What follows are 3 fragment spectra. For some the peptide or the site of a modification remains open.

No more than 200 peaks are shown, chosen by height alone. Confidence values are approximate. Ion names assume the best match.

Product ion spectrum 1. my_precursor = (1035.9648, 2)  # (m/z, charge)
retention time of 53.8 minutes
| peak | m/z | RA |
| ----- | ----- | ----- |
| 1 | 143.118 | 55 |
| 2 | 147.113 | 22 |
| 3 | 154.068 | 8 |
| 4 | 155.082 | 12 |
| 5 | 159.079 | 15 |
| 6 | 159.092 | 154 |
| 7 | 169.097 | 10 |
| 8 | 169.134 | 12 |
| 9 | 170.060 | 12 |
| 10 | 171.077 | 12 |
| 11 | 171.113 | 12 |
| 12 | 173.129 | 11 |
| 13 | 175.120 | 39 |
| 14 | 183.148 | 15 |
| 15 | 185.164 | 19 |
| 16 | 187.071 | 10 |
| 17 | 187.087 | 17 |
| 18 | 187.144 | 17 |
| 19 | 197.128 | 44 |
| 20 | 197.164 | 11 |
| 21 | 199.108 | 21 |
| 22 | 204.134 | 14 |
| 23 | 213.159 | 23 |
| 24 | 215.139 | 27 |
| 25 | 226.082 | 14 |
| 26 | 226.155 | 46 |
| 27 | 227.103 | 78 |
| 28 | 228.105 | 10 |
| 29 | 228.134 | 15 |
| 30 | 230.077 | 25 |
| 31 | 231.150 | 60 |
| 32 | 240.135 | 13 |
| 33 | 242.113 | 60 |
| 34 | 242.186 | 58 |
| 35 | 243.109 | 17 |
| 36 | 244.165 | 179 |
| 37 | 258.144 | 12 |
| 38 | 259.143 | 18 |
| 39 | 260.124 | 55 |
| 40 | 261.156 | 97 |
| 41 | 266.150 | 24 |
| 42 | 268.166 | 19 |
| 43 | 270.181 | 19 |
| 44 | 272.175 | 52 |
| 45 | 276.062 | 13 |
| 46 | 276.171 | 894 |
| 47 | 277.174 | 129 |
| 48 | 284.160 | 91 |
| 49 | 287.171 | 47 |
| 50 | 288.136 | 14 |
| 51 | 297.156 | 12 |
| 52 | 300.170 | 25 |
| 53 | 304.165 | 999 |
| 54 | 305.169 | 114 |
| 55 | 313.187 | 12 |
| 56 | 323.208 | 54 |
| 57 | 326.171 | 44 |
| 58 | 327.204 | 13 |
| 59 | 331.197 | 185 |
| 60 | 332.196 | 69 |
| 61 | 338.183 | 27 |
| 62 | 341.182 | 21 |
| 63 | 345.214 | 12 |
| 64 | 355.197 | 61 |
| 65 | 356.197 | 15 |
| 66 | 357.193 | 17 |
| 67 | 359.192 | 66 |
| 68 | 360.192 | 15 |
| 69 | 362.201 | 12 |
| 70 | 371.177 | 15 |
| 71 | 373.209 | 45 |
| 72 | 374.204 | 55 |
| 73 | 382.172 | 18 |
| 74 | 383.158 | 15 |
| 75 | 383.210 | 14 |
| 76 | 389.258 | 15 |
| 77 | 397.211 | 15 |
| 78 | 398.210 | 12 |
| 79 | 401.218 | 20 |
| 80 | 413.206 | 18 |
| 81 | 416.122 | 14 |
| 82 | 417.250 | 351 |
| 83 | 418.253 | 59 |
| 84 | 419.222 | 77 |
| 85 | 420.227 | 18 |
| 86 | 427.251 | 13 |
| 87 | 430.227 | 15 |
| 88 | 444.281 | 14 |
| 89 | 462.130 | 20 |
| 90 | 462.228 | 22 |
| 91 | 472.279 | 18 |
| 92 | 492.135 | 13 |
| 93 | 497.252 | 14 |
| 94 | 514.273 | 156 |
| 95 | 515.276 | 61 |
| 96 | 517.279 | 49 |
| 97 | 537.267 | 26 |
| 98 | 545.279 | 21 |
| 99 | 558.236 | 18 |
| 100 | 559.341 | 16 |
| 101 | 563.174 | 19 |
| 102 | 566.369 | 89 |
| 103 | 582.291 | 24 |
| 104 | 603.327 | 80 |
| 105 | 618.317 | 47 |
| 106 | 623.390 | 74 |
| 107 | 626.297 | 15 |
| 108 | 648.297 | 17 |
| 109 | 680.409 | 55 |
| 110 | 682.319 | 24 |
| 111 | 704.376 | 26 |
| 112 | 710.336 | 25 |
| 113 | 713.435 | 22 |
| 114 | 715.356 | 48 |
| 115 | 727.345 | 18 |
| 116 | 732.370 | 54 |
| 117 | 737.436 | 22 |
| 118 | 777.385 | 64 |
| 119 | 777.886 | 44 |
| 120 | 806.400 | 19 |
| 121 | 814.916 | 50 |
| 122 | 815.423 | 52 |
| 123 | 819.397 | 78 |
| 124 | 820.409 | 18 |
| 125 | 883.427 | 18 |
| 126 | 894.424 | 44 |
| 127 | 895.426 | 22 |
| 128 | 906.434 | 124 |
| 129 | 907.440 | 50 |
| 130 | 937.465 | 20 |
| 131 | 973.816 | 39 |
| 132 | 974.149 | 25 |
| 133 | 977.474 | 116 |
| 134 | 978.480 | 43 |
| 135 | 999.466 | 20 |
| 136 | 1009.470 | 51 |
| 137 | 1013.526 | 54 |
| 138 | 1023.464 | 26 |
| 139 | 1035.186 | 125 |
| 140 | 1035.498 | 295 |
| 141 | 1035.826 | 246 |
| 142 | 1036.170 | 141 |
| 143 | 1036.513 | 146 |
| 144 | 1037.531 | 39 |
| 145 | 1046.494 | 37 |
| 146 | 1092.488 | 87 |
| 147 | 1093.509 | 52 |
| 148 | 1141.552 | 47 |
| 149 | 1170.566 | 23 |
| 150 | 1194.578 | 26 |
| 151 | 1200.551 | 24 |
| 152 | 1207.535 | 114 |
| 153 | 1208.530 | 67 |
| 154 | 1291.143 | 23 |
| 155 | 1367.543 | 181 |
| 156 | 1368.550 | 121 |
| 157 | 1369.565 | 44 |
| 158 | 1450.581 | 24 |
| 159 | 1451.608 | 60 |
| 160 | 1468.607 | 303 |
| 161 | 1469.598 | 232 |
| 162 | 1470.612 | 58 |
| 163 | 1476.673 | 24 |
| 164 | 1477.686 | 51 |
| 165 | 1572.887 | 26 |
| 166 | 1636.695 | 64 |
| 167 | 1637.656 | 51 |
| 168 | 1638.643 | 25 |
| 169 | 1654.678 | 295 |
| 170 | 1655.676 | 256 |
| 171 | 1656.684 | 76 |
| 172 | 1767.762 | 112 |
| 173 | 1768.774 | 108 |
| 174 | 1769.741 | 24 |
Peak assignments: 147.113 -> y(1), 244.165 -> y(2), 331.197 -> y(3), 517.279 -> y(4), 618.317 -> y(5), 732.370 -> y(6), 819.397 -> y(7), 906.434 -> y(8), 977.474 -> y(9), 1092.488 -> y(10), 1207.535 -> y(11), 1367.543 -> y(12), 1468.607 -> y(13), 1654.678 -> y(14), 1767.762 -> y(15), 304.165 -> b(2), 417.250 -> b(3), 603.327 -> b(4), 704.376 -> b(5), 226.155 -> y(2)-18, 313.187 -> y(3)-18, 1450.581 -> y(13)-18, 1636.695 -> y(14)-18, 1637.656 -> y(14)-17, 276.171 -> a(2), 389.258 -> a(3), 187.071 -> int DA, 272.175 -> int IW-28, 276.062 -> int C[+57.0215]D, 288.136 -> int WT, 300.170 -> int IW, 383.210 -> int IWT-18, 401.218 -> int IWT, 462.130 -> int C[+57.0215]DDA, 159.092 -> immonium W, 277.174 -> a(2) M+1, 305.169 -> b(2) M+1, 418.253 -> b(3) M+1, 907.440 -> y(8) M+1, 978.480 -> y(9) M+1, 1208.530 -> y(11) M+1, 1368.550 -> y(12) M+1, 1469.598 -> y(13) M+1, 1470.612 -> y(13) M+2, 1655.676 -> y(14) M+1, 1656.684 -> y(14) M+2, 1768.774 -> y(15) M+1
Proposed peptides:
1) [+57.0215]-VFIWTC[+57.0215]DDASSNTWSPK	0.75
Observed mass: 2069.915 Da

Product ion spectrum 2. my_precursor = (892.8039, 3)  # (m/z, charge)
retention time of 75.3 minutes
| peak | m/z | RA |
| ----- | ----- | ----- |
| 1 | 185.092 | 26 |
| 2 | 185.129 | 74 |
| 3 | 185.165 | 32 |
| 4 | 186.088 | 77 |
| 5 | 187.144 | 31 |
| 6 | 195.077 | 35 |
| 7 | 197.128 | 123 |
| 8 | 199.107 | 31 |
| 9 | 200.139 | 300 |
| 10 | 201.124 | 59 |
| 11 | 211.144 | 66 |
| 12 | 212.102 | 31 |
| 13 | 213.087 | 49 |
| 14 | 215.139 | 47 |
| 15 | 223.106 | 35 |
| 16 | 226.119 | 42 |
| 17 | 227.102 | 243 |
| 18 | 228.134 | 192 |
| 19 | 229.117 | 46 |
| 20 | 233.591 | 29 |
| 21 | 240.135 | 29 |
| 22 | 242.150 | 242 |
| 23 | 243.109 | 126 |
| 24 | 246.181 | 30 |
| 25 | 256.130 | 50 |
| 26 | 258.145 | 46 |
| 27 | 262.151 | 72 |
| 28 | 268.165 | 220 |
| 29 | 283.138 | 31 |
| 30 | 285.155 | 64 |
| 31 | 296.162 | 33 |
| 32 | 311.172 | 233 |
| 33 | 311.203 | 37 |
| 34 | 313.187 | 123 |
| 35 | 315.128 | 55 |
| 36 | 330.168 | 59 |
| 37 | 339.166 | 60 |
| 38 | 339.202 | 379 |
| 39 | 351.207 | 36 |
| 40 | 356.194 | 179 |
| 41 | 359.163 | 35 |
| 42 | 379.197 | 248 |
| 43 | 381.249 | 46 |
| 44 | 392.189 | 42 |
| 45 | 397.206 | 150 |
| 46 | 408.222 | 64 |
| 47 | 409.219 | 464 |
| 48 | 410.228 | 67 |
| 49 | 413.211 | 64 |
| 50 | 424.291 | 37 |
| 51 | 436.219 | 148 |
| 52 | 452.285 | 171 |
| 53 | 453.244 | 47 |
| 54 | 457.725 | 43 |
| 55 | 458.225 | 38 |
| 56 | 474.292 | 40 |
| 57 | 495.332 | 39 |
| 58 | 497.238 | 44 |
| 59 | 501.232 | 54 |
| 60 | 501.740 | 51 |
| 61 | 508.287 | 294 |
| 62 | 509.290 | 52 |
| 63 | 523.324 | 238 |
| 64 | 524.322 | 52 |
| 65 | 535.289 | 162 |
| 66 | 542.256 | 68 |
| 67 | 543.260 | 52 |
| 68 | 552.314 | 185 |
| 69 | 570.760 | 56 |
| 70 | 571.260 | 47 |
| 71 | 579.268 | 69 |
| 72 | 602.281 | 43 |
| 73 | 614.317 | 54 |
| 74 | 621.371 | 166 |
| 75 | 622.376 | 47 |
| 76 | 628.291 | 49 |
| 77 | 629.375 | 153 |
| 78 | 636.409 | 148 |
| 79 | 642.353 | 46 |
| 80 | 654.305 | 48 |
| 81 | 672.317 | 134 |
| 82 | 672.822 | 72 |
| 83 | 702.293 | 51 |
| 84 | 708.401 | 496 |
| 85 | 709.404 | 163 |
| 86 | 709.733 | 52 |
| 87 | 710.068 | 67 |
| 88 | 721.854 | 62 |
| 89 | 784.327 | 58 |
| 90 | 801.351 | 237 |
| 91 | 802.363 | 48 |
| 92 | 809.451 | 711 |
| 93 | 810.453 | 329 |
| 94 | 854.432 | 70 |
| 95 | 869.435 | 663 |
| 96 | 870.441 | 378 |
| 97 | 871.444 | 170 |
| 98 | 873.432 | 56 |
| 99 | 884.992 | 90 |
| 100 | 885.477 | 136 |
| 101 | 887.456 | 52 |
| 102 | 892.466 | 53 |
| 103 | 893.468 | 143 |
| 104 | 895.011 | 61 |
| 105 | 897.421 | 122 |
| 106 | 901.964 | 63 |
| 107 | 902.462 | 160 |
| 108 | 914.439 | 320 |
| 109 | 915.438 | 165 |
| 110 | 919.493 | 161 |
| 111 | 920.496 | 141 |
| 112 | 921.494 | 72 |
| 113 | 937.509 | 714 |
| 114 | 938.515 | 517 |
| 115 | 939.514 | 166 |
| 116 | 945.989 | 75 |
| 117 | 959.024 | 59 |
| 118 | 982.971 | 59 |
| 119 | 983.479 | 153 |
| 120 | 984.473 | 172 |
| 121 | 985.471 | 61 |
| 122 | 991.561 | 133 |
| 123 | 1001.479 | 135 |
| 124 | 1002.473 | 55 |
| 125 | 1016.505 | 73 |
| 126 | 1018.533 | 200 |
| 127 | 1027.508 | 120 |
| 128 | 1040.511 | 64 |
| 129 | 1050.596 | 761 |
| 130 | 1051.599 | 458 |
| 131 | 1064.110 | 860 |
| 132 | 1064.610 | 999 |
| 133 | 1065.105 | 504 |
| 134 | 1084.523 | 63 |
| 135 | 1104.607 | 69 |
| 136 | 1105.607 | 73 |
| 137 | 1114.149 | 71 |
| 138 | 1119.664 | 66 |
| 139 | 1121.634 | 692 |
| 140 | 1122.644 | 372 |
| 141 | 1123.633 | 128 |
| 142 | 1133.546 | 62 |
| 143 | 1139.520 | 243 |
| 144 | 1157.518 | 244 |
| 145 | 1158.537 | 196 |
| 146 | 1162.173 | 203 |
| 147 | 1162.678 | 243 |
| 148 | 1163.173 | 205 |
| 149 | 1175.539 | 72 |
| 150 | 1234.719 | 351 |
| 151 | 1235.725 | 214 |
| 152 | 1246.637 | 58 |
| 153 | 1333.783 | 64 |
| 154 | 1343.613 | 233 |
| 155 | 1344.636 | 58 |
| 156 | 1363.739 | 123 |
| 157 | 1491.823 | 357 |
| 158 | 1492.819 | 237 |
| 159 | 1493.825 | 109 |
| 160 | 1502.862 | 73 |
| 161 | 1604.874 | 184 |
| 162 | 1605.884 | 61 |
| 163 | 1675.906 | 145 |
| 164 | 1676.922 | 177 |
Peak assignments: 262.151 -> y(2), 409.219 -> y(3), 508.287 -> y(4), 621.371 -> y(5), 708.401 -> y(6), 809.451 -> y(7), 937.509 -> y(8), 1050.596 -> y(9), 1121.634 -> y(10), 1234.719 -> y(11), 1333.783 -> y(12), 228.134 -> b(3), 356.194 -> b(4), 542.256 -> b(5), 702.293 -> b(6), 801.351 -> b(7), 914.439 -> b(8), 1001.479 -> b(9), 1175.539 -> b(11), 1343.613 -> b(13), 392.189 -> y(3)-17, 919.493 -> y(8)-18, 1104.607 -> y(10)-17, 552.314 -> y(10)-18^2, 339.166 -> b(4)-17, 784.327 -> b(7)-17, 897.421 -> b(8)-17, 1157.518 -> b(11)-18, 200.139 -> a(3), 185.092 -> int SP, 185.129 -> int LA, 186.088 -> int GQ, 201.124 -> int LS, 242.150 -> int LQ, 256.130 -> int SPA, 268.165 -> int PAV, 313.187 -> int ALQ, 315.128 -> int QE[+57.0215], 381.249 -> int PAVL, 452.285 -> int PAVLA, 509.290 -> y(4) M+1, 622.376 -> y(5) M+1, 709.404 -> y(6) M+1, 810.453 -> y(7) M+1, 915.438 -> b(8) M+1, 920.496 -> y(8)-18 M+1, 921.494 -> y(8)-18 M+2, 938.515 -> y(8) M+1, 939.514 -> y(8) M+2, 1051.599 -> y(9) M+1, 1105.607 -> y(10)-17 M+1, 1122.644 -> y(10) M+1, 1235.725 -> y(11) M+1
Proposed peptides:
1) GLGQE[+57.0215]C[+57.0215]VLSSSPAVLALQTSLVFSR	0.30
2) [+57.0215]-GLGQEC[+57.0215]VLSSSPAVLALQTSLVFSR	0.25
Localization is not certain.
Observed mass: 2675.390 Da

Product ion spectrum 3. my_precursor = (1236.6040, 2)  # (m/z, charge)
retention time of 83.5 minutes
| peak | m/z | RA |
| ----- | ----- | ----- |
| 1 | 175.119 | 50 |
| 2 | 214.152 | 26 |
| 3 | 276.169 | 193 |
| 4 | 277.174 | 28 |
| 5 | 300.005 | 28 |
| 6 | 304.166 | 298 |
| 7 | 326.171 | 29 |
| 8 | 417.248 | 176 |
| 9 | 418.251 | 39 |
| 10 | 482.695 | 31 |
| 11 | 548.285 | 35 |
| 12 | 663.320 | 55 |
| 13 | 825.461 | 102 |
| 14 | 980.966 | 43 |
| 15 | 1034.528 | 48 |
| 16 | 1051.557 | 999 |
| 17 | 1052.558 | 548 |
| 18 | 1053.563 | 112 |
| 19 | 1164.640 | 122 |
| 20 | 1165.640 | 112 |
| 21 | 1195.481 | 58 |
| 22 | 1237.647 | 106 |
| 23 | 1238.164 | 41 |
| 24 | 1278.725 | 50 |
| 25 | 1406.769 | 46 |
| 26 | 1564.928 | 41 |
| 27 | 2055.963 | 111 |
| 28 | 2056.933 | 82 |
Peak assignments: 175.119 -> y(1), 825.461 -> y(6), 1051.557 -> y(8), 1164.640 -> y(9), 1406.769 -> y(11), 2055.963 -> y(16), 304.166 -> b(2), 417.248 -> b(3), 548.285 -> b(4), 663.320 -> b(5), 1195.481 -> b(9), 1034.528 -> y(8)-17, 276.169 -> a(2), 277.174 -> a(2) M+1, 418.251 -> b(3) M+1, 1052.558 -> y(8) M+1, 1053.563 -> y(8) M+2, 1165.640 -> y(9) M+1
Proposed peptides:
1) [+57.0215]-VFIMDNC[+57.0215]EELIPEYLNFIR	0.70
Observed mass: 2471.193 Da

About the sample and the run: The analysed material came from Homo sapiens. Recorded for this sample: strain: HEK293T; material: cells; treatment: paclitaxel (mitotic arrest); time: mitosis; medium: DMEM with 10% fetal bovine serum; extract: anti-FLAG immunoprecipitation, in-gel digest. Cleavage enzyme: trypsin. Instrument: Q Exactive HF, HCD.